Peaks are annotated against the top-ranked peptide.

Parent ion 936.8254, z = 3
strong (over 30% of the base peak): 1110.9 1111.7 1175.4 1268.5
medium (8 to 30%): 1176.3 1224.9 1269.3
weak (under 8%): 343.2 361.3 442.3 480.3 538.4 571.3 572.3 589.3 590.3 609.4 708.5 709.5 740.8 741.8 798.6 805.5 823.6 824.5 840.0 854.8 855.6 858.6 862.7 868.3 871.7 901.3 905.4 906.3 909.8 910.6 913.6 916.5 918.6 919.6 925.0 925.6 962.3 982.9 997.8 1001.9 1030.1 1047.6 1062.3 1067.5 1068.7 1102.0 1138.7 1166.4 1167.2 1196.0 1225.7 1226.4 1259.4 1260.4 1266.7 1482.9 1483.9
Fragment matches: 343.2 (b3-H2O), 442.3 (b4-H2O), 538.4 (y4), 571.3 (b5-H2O), 572.3 (b5-H2O isotope), 589.3 (b5), 590.3 (b5 isotope), 609.4 (y5), 708.5 (y6), 709.5 (y6 isotope), 798.6 (y14 2+), 823.6 (y7), 824.5 (y7 isotope), 905.4 (y16 2+), 918.6 (y8-H2O), 919.6 (y8-NH3), 962.3 (y17 2+), 997.8 (y18 2+), 1110.9 (y20 2+), 1166.4 (y21-H2O 2+), 1175.4 (y21 2+), 1224.9 (y22 2+), 1259.4 (y23-H2O 2+), 1268.5 (y23 2+)
Candidate sequences:
#1 C[+57.0215]LSVEPEALTLISEQAMIDVAHLLR [99%]
PTMs: carbamidomethylation on C1 | Elemental formula: C122H206N32O39S2 | Theoretical neutral mass: 2807.4561 Da | Precursor mass error: -0.6 ppm | Intensity explained: 63% | Bond coverage: 12 of 24

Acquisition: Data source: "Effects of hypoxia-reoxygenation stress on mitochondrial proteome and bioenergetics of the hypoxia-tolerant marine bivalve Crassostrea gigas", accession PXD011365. Derived from Magallana gigas. Sample details: material: gill mitochondria; extract: phosphoprotein-enriched mitochondrial proteins. The proteins were cleaved with trypsin. Expect fragment mass errors of up to 0.5 m/z.